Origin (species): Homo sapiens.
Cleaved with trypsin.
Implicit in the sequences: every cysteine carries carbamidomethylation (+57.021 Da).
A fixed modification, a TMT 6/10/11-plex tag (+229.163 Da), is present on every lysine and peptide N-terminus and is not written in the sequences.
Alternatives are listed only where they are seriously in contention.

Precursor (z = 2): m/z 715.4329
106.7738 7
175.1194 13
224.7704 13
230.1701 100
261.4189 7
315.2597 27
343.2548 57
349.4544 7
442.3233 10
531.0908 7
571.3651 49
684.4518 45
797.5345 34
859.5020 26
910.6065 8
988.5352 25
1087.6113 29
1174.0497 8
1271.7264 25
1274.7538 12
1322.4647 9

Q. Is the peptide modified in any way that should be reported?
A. No, none to report.

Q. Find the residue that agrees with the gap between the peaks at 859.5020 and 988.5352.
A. The difference is 129.0332, which corresponds to glutamate (E), residue mass 129.0426.

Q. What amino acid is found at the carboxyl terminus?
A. Arginine [R].

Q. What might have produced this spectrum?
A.
  LVELLLNSGSR - confident

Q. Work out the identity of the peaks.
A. 230.1701 [whole tag] | 343.2548 [b(1)] | 571.3651 [b(3)] | 684.4518 [b(4)] | 797.5345 [b(5)] | 1087.6113 [y(10)] | 315.2597 [a(1)] | 859.5020 [y(8)] | 988.5352 [y(9)] | 175.1194 [y(1)] | 442.3233 [b(2)]